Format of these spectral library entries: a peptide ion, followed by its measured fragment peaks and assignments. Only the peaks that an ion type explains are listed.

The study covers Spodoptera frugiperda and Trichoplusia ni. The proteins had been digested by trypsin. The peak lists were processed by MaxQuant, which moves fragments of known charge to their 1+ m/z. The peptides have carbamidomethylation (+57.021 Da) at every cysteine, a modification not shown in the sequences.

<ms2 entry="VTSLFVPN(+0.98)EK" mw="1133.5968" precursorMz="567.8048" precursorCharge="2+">
<mzs>120.081 129.102 130.086 147.113 173.128 183.113 201.123 247.144 258.146 270.146 276.156 342.130 348.192 470.226 488.235 587.304 734.375 847.451 934.488 1035.536</mzs>
<intensities>4 13 3 12 34 5 32 3 11 21 20 11 13 6 100 24 35 12 40 17</intensities>
<ion>"imm. F" "y1-H2O" "y1-NH3" "y1" "a2" "b2-H2O" "b2" "internal-FV" "y2-H2O" "b3-H2O" "y2" "internal-PN(+0.98)E" "internal-SLF" "y4-H2O" "y4" "y5" "y6" "y7" "y8" "y9"</ion>
</ms2>
Estimated probability: 99%